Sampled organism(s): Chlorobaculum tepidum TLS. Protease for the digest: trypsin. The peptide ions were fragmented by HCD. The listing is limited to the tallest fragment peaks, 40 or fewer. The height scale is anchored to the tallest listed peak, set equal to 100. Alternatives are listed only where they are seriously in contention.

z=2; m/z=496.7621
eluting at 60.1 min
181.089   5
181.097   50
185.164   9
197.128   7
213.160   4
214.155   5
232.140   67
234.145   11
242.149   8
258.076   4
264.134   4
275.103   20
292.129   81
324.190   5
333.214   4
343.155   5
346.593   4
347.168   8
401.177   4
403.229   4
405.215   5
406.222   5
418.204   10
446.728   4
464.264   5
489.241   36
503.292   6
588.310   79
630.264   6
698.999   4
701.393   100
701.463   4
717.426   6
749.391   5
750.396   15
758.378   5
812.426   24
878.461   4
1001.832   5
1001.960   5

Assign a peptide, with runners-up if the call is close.
#1 YQIVAADGR	0.99

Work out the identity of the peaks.
185.164 is int(IV-CO); 213.160 is int(IV); 214.155 is int(QI-CO); 232.140 is y2; 242.149 is int(QI); 264.134 is a2; 275.103 is b2-NH3; 292.129 is b2; 347.168 is y3; 401.177 is y4-NH3; 405.215 is b3; 406.222 is y8-H2O++; 418.204 is y4; 489.241 is y5; 588.310 is y6; 701.393 is y7; 812.426 is y8-NH3